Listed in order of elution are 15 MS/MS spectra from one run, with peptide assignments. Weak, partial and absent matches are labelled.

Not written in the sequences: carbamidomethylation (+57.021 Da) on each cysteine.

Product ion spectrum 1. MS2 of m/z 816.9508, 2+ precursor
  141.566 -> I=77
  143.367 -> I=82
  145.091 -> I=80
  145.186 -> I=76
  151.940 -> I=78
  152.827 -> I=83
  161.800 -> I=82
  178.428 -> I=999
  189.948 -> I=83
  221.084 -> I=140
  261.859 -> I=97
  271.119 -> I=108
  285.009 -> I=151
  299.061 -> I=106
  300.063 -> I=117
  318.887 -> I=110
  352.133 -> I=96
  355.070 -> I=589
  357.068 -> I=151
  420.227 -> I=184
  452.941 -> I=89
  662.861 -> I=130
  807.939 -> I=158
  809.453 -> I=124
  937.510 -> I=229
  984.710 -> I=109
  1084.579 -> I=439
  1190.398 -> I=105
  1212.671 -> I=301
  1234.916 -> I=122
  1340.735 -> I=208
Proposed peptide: YKQKFQSVFTVTR as its M+1 isotope
Est. probability: 90%
Ion assignments:
809.453 → y7
937.510 → y8 +Q
1084.579 → y9 +F
1212.671 → y10 +K
1340.735 → y11 +Q
420.227 → b3 +YKQ
807.939 → p-17^2+

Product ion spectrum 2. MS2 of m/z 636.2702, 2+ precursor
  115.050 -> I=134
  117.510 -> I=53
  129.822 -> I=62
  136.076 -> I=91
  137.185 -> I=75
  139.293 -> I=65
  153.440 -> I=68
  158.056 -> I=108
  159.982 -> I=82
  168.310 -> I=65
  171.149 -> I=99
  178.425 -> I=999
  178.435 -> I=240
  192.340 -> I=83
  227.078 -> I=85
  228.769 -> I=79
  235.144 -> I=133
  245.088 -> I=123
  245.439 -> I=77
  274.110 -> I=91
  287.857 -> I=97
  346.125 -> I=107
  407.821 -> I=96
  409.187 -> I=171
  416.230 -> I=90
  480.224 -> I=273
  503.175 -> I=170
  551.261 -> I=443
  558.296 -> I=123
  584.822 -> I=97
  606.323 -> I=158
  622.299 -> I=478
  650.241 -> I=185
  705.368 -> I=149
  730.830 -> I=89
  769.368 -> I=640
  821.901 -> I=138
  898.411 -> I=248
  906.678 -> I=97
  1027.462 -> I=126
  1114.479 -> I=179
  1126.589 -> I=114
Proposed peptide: [Carbamyl]-NSEEFAAAM[Oxidation]SR
Est. probability: 90%
Ion assignments:
409.187 → y3 +M[Oxidation]SR
480.224 → y4 +A
551.261 → y5 +A
622.299 → y6 +A
769.368 → y7 +F
898.411 → y8 +E
1027.462 → y9 +E
1114.479 → y10 +S
158.056 → b1 +[Carbamyl]-N
245.088 → b2 +S
503.175 → b4 +EE
650.241 → b5 +F
705.368 → y7-64
227.078 → b2-18
346.125 → internal SEE

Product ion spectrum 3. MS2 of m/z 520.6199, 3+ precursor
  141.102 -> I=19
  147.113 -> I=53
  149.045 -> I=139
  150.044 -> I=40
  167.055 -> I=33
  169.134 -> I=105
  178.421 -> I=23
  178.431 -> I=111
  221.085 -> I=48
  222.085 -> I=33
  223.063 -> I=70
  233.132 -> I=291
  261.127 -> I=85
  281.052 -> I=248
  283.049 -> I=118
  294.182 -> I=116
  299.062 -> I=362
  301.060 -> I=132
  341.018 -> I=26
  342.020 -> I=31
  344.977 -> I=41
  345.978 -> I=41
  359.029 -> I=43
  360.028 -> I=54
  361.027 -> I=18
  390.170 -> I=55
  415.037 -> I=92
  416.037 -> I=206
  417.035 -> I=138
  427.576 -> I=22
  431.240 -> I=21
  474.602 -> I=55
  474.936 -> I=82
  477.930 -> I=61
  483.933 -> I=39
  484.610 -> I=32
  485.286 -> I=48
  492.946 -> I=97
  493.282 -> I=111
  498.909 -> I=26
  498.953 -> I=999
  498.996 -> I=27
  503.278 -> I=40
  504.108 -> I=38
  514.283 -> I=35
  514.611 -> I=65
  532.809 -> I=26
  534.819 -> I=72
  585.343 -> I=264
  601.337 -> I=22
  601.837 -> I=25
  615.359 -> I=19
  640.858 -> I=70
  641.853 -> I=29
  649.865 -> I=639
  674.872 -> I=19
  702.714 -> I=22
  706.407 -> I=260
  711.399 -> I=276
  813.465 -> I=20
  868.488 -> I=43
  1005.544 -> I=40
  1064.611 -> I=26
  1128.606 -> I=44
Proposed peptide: M[Oxidation]LETVRTPALHFK as its M+1 isotope
Est. probability: 99%
Ion assignments:
147.113 → y1 +K
294.182 → y2 +F
431.240 → y3 +H
615.359 → y5 +AL
813.465 → y7 +TP
485.286 → y8^2+ +R
534.819 → y9^2+ +V
585.343 → y10^2+ +T
649.865 → y11^2+ +E
706.407 → y12^2+ +L
261.127 → b2 +M[Oxidation]L
390.170 → b3 +E
1128.606 → b10
640.858 → y11-18^2+
1064.611 → b10-64
233.132 → a2
498.953 → p-64^3+
514.283 → p-18^3+
514.611 → p-17^3+

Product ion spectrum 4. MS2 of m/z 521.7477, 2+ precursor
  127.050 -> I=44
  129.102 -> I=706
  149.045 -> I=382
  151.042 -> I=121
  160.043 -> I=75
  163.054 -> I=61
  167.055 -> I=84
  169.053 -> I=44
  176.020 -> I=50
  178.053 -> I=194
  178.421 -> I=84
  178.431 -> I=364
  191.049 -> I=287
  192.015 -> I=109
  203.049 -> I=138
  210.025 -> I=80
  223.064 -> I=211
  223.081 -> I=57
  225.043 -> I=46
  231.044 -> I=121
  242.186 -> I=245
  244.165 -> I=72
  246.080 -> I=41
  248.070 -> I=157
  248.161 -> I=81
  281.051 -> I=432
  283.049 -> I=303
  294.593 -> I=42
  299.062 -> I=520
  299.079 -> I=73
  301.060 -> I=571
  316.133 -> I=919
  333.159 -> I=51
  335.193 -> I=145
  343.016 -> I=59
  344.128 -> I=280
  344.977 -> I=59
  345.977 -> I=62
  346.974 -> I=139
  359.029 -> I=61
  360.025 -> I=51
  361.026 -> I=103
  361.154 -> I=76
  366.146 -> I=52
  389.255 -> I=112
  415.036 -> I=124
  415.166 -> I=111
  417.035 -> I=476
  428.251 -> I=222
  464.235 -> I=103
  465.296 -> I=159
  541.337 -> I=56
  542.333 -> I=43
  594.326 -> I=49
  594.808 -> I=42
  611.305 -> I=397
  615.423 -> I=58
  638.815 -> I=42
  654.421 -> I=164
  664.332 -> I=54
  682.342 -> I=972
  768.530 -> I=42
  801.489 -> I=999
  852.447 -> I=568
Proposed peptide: [Carbamyl]-M[Oxidation]GLAFESTK
Est. probability: 90%
Ion assignments:
248.161 → y2 +TK
335.193 → y3 +S
464.235 → y4 +E
611.305 → y5 +F
682.342 → y6 +A
852.447 → y8 +GL
191.049 → b1 +[Carbamyl]-M[Oxidation]
248.070 → b2 +G
361.154 → b3 +L
129.102 → y1-18
664.332 → y6-18
163.054 → a1
333.159 → a3

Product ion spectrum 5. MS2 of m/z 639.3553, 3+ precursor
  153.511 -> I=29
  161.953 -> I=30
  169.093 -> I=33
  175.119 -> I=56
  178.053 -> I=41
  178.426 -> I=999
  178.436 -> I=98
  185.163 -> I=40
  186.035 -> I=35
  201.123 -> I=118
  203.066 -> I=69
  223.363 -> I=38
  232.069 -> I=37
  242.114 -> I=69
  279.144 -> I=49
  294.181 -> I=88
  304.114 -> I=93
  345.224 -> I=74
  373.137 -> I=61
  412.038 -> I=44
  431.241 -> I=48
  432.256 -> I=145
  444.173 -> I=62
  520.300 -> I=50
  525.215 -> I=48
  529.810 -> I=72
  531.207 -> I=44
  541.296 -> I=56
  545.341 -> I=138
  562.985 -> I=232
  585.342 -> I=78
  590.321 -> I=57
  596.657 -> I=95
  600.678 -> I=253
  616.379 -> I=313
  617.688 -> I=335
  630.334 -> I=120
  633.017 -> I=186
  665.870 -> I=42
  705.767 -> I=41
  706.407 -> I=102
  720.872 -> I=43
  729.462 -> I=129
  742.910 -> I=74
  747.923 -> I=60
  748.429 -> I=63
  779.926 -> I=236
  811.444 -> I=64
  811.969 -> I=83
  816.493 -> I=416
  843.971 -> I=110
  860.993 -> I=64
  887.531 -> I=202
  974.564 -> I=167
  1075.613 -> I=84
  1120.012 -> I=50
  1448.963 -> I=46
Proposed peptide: DLKM[Oxidation]LETVRTPALHFK as its M+1 isotope
Est. probability: 90%
Ion assignments:
294.181 → y2 +FK
431.241 → y3 +H
585.342 → y10^2+
706.407 → y12^2+ +LE
779.926 → y13^2+ +M[Oxidation]
843.971 → y14^2+ +K
562.985 → y14^3+
600.678 → y15^3+ +L
742.910 → b13^2+
811.444 → b14^2+ +H
747.923 → y13-64^2+
811.969 → y14-64^2+
201.123 → a2
617.688 → p-64^3+
633.017 → p-18^3+
748.429 → y13-64^2+ iso1

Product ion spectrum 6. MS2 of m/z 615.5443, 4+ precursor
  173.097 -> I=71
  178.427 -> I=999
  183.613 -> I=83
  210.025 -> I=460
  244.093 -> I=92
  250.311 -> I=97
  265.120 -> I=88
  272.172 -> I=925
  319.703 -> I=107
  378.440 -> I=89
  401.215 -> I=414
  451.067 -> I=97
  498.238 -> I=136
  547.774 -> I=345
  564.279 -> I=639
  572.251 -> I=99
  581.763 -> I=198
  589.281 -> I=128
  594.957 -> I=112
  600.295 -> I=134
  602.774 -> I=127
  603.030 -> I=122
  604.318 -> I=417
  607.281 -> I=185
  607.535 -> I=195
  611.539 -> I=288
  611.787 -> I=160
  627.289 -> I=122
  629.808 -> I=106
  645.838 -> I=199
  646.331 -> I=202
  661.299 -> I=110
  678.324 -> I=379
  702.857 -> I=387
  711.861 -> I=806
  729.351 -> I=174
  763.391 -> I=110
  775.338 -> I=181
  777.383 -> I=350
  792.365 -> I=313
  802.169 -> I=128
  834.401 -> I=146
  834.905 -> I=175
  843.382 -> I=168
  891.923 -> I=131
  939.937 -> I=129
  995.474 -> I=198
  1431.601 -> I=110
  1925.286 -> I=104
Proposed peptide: DQT[Dehydrated]IRFDHVITNMNNNYEPR
Est. probability: 40%
Could also be: DQTIRFD[Dehydrated]HVITNMNNNYEPR - 40%
Localization is not certain.
Ion assignments for the first candidate:
272.172 → y2 +PR
401.215 → y3 +E
564.279 → y4 +Y
678.324 → y5 +N
792.365 → y6 +N
244.093 → b2 +DQ
995.474 → b8
498.238 → b8^2+
547.774 → b9^2+ +V
604.318 → b10^2+ +I
711.861 → b12^2+ +TN
777.383 → b13^2+ +M
834.401 → b14^2+ +N
661.299 → y5-17
775.338 → y6-17
645.838 → b11-18^2+
646.331 → b11-17^2+
702.857 → b12-18^2+
939.937 → b16-17^2+
834.905 → b14^2+ iso1

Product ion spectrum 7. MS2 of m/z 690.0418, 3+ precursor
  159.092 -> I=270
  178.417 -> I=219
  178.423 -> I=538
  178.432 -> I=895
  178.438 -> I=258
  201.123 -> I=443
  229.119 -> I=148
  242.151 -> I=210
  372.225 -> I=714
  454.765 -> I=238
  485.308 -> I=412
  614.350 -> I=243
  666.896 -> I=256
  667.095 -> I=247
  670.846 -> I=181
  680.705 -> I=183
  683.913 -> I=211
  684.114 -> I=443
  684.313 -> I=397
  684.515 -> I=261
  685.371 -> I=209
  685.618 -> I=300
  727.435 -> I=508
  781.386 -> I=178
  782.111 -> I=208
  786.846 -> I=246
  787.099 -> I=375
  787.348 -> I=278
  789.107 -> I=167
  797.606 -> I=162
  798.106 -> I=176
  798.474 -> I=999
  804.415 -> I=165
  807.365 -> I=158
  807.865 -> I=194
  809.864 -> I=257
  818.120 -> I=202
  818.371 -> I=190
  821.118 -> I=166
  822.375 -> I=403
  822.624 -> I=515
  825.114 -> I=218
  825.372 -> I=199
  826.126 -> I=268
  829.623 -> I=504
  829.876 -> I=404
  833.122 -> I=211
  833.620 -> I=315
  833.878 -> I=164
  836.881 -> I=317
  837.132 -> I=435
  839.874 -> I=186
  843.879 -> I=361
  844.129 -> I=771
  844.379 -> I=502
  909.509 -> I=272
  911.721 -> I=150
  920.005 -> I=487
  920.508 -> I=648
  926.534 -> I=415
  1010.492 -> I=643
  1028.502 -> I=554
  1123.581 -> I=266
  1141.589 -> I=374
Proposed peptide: EVTQRLN[Deamidated]GEIQALELPQK as its M+1 isotope
Est. probability: 70%
Could also be: EVTQ[Deamidated]RLNGEIQALELPQK as its M+1 isotope - 20%
Ion assignments for the first candidate:
372.225 → y3 +PQK
485.308 → y4 +L
614.350 → y5 +E
727.435 → y6 +L
798.474 → y7 +A
926.534 → y8 +Q
920.005 → y16^2+
229.119 → b2 +EV
1028.502 → b9
1141.589 → b10 +I
670.846 → b12^2+ +QA
909.509 → y8-17
454.765 → y8-18^2+
1010.492 → b9-18
1123.581 → b10-18
201.123 → a2
920.508 → y16^2+ iso1

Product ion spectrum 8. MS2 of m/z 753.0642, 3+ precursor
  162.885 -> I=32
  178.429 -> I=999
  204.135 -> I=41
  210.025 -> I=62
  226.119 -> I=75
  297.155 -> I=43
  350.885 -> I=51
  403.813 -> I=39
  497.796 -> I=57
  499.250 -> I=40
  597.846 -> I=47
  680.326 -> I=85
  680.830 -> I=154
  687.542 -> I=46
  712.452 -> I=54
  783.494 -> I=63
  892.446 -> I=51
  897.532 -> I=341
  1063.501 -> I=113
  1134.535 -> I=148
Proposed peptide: FVRLPVANPQACEN[Deamidated]WLRGK as its M+1 isotope
Est. probability: 85%
Ion assignments:
204.135 → y2 +GK
1063.501 → y8
1134.535 → y9 +A
680.326 → y11^2+ +PQ
712.452 → b6
783.494 → b7 +A
897.532 → b8 +N
497.796 → b9^2+ +P
297.155 → internal PQA
680.830 → y11^2+ iso1

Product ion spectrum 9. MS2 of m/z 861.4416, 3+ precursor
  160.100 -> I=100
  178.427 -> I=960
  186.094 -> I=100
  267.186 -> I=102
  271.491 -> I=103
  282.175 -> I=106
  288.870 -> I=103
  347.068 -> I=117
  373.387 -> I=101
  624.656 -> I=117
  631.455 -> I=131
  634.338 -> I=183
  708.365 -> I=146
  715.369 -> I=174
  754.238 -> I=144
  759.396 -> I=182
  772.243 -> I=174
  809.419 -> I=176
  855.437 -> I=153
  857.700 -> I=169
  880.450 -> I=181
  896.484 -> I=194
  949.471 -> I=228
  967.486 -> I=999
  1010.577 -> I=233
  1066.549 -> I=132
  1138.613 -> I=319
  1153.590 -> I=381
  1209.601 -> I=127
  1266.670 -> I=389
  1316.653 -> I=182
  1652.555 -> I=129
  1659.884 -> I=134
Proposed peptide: LELRPTGEIEQYSVSATYELQR
Est. probability: 90%
Ion assignments:
708.365 → y5
809.419 → y6 +T
880.450 → y7 +A
967.486 → y8 +S
1066.549 → y9 +V
1153.590 → y10 +S
1316.653 → y11 +Y
896.484 → b8
1138.613 → b10 +IE
1266.670 → b11 +Q
715.369 → b12^2+ +Y
949.471 → y8-18
855.437 → p-18^3+

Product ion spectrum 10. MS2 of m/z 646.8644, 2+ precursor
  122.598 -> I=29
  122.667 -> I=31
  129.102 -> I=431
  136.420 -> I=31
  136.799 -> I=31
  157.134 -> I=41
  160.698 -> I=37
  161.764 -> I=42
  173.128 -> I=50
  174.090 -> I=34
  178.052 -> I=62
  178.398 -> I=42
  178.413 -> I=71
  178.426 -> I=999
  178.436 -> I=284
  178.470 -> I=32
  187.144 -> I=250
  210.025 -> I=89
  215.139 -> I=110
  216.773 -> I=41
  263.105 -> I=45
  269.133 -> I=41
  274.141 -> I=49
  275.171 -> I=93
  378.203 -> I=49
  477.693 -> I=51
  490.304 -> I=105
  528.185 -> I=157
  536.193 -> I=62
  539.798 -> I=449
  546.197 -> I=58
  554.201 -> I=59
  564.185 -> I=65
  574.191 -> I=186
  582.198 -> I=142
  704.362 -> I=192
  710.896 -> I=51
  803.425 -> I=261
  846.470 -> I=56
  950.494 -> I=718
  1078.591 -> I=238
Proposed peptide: TLKFVTQAEGAK
Est. probability: 90%
Ion assignments:
275.171 → y3 +GAK
704.362 → y7
803.425 → y8 +V
950.494 → y9 +F
1078.591 → y10 +K
539.798 → y10^2+
215.139 → b2 +TL
490.304 → b4 +KF
129.102 → y1-18
187.144 → a2

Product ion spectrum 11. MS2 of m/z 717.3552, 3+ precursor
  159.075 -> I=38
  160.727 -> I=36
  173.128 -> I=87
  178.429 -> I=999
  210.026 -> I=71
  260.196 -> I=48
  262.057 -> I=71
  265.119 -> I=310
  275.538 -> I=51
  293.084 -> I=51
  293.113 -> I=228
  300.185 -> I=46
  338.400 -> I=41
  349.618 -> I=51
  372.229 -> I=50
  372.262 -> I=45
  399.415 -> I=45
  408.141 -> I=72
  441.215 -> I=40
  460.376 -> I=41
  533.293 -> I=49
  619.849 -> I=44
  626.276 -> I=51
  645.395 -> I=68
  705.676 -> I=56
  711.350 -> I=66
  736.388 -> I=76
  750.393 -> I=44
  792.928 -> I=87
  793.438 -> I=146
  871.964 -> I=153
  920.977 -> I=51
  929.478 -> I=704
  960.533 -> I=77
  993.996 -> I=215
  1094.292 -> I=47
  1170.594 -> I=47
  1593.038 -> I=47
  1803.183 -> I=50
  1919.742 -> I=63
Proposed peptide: YEDGTLSLTSTSDLQSGIIK plus a sodium ion in place of a proton (+21.982 Da), site not determined
Est. probability: 40%
Ion assignments:
260.196 → y2 +IK
645.395 → y6
1170.594 → y11
736.388 → y14^2+ +SLT
792.928 → y15^2+ +L
871.964 → y17^2+ +GT
929.478 → y18^2+ +D
993.996 → y19^2+ +E
293.113 → b2 +YE
408.141 → b3 +D
265.119 → a2
711.350 → p-18^3+
159.075 → internal GT

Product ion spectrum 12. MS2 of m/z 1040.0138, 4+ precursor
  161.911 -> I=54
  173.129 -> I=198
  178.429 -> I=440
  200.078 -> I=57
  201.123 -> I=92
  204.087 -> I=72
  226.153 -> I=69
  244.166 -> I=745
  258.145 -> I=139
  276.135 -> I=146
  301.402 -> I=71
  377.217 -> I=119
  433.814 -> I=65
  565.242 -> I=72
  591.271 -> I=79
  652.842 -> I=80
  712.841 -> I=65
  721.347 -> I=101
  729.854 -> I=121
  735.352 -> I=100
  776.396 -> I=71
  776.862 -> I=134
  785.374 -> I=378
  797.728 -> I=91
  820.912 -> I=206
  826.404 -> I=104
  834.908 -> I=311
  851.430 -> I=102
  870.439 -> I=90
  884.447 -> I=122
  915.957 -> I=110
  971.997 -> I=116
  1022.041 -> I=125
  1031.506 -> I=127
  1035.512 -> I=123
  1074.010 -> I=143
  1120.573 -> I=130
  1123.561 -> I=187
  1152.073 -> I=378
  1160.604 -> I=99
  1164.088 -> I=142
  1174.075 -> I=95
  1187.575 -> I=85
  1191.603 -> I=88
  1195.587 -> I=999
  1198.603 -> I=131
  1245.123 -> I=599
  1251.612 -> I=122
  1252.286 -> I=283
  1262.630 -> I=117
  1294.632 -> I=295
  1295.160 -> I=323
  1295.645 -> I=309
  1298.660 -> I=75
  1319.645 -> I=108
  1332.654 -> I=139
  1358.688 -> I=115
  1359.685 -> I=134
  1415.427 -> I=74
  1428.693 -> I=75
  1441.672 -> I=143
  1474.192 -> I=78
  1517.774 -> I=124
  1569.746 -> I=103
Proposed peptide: SLGFCDTTNKGLFQVVSGGM[Oxidation]VLQLQQGDQVW[Dioxidation]VEKDPK
Est. probability: 35%
Ion assignments:
244.166 → y2 +PK
1160.604 → y9
1332.654 → y11 +GD
851.430 → y14^2+ +LQQ
971.997 → y16^2+ +LQ
1123.561 → y19^2+ +GM[Oxidation]V
1152.073 → y20^2+ +G
1195.587 → y21^2+ +S
1245.123 → y22^2+ +V
1358.688 → y24^2+ +QV
1251.612 → y33^3+
1319.645 → y35^3+ +GF
201.123 → b2 +SL
258.145 → b3 +G
565.242 → b5 +FC
591.271 → b11^2+
1294.632 → b12 +L
1441.672 → b13 +F
721.347 → b13^2+
1569.746 → b14 +Q
785.374 → b14^2+
834.908 → b15^2+ +V
884.447 → b16^2+ +V
712.841 → b13-17^2+
776.862 → b14-17^2+
826.404 → b15-17^2+
173.129 → a2
1035.512 → p-18^4+
276.135 → internal FQ
1295.645 → b12 iso1

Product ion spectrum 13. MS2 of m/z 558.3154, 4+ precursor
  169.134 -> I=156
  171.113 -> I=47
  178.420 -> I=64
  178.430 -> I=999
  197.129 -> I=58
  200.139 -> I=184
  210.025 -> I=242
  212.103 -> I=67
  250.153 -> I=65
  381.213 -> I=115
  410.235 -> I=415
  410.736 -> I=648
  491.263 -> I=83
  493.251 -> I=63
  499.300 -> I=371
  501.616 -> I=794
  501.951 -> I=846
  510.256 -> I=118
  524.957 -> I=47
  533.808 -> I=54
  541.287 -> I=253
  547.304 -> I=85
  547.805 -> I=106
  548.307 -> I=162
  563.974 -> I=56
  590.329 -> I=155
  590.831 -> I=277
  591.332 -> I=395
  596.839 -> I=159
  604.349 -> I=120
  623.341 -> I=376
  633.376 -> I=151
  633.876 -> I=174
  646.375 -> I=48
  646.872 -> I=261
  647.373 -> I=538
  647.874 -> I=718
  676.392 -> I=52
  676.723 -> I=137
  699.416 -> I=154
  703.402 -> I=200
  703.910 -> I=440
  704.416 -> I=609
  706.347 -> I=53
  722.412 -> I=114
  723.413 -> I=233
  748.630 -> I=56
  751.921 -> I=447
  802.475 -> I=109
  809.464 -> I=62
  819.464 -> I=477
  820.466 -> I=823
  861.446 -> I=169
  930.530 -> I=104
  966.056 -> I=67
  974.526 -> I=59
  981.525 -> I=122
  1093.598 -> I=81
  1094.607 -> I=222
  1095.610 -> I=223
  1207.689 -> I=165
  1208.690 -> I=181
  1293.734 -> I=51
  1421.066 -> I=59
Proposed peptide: unidentified

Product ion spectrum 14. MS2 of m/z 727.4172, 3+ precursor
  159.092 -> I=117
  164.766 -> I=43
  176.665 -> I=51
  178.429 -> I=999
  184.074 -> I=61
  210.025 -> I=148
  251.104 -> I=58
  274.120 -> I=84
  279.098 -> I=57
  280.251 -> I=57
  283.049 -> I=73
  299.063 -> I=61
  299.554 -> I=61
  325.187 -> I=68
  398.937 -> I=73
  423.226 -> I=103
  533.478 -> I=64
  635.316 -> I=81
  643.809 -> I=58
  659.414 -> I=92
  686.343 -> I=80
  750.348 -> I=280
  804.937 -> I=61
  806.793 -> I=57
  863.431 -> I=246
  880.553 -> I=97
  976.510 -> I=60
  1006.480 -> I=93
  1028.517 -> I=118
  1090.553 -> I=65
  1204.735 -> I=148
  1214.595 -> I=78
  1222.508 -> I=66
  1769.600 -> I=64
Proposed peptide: KVPLLLSEPINIIDALEM[Oxidation]R
Est. probability: 90%
Ion assignments:
635.316 → y5
750.348 → y6 +D
863.431 → y7 +I
976.510 → y8 +I
1090.553 → y9 +N
880.553 → b8
1204.735 → b11 +PIN
659.414 → b12^2+ +I
325.187 → internal PIN

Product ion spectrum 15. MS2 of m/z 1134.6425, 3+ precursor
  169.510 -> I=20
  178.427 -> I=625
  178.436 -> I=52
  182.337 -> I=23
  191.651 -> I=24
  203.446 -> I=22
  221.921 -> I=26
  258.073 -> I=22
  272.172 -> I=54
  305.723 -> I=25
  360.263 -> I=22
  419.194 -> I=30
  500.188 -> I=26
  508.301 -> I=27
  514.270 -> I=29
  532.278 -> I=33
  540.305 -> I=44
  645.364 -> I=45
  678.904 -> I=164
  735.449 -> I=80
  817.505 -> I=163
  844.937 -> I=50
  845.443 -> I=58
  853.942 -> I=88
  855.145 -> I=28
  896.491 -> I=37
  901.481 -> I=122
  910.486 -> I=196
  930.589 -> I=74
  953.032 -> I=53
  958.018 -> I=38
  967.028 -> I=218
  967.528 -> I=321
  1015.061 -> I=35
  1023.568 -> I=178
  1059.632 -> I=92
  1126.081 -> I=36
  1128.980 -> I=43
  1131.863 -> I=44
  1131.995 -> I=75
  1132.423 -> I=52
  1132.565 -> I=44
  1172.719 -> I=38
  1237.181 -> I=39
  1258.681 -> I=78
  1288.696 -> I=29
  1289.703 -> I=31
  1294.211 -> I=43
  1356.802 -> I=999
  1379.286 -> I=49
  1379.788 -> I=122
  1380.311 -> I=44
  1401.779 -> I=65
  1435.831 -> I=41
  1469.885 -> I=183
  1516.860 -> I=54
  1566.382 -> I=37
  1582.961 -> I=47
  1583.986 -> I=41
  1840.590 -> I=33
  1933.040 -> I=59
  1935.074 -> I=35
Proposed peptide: PSFSILGSDVRVPSYTLILPSLELPVLHVPR
Est. probability: 90%
Ion assignments:
272.172 → y2 +PR
508.301 → y4 +HV
817.505 → y7 +PVL
930.589 → y8 +L
1059.632 → y9 +E
1172.719 → y10 +L
1356.802 → y12 +PS
678.904 → y12^2+
1469.885 → y13 +L
735.449 → y13^2+
1582.961 → y14 +I
1379.286 → y25^2+
1435.831 → y26^2+ +L
419.194 → b4
532.278 → b5 +I
645.364 → b6 +L
1258.681 → b12
853.942 → b16^2+
910.486 → b17^2+ +L
1933.040 → b18 +I
967.028 → b18^2+
1023.568 → b19^2+ +L
514.270 → b5-18
844.937 → b16-18^2+
901.481 → b17-18^2+
958.018 → b18-18^2+
1015.061 → b19-17^2+
1128.980 → p-17^3+
540.305 → internal PSLEL
845.443 → b16-18^2+ iso1
967.528 → b18^2+ iso1
1379.788 → y25^2+ iso1

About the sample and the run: The analysed material came from Homo sapiens. Conditions of this sample: material: synovial fluid, immunoprecipitated; clinical group: rheumatoid arthritis. Protease used: trypsin. Which instrument and fragmentation? Orbitrap Fusion Lumos and HCD.